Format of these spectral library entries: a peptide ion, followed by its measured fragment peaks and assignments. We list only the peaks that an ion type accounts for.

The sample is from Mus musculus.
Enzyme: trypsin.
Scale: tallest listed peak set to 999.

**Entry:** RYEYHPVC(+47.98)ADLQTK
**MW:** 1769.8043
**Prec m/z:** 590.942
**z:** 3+
# m/z (Th)  Abundance  assignment
907.4257  134  y8-H2O+
749.3356  982  b5+
721.3396  262  a5+
675.3688  344  y6+
612.2772  381  b4+
604.3299  312  y5+
534.1865  295  internal PVC(+47.98)AD
489.3015  274  y4+
473.2322  999  b7++
449.2132  185  b3+
423.6987  130  b6++
376.2192  199  y3+
375.1713  356  b5++
359.1917  276  y3-NH3+
358.2092  185  y3-H2O+
248.1601  407  y2+
147.1127  329  y1+
136.0756  198  imm(Y)
130.0864  201  y1-NH3+
129.1023  467  y1-H2O+
110.0715  524  imm(H)
101.0713  147  imm(Q)
END
Conf.: fairly confident, 90%

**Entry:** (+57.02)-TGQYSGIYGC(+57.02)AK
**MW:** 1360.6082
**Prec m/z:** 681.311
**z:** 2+
# m/z (Th)  Abundance  assignment
1203.5461  240  y11+
1146.5326  214  y10+
1129.4901  155  y10-NH3+
1018.4658  989  y9+
855.4021  999  y8+
768.3698  668  y7+
711.3502  218  y6+
598.2640  876  y5+
564.7580  203  y10-H2O++
435.2013  642  y4+
378.1808  250  y3+
344.1567  586  b3+
218.1503  212  y2+
216.0975  572  b2+
201.1221  142  y2-NH3+
198.0873  291  b2-H2O+
188.1028  318  a2+
147.1127  356  y1+
136.0756  340  imm(Y)
133.0428  189  imm(C(cam))
131.0814  556  a1+
130.0863  189  y1-NH3+
129.1021  588  y1-H2O+
101.0712  504  imm(Q)
END
Conf.: fairly confident, 85%

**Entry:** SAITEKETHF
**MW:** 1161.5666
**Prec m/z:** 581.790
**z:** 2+
# m/z (Th)  Abundance  assignment
1004.5048  223  y8+
891.4203  999  y7+
873.4077  123  y7-H2O+
860.4316  144  b8+
790.3709  316  y6+
772.3624  107  y6-H2O+
661.3301  347  y5+
538.2742  92  y9++
533.2344  166  y4+
502.7554  317  y8++
446.2136  394  y7++
404.1927  287  y3+
373.2086  93  b4+
303.1447  420  y2+
272.1603  201  b3+
239.1134  184  internal TH
215.1392  202  internal IT
197.1284  105  internal IT-H2O
187.1443  112  internal IT-CO
159.0765  498  b2+
131.0815  504  a2+
120.0810  256  imm(F)
110.0716  539  imm(H)
END
Conf.: confident, 99%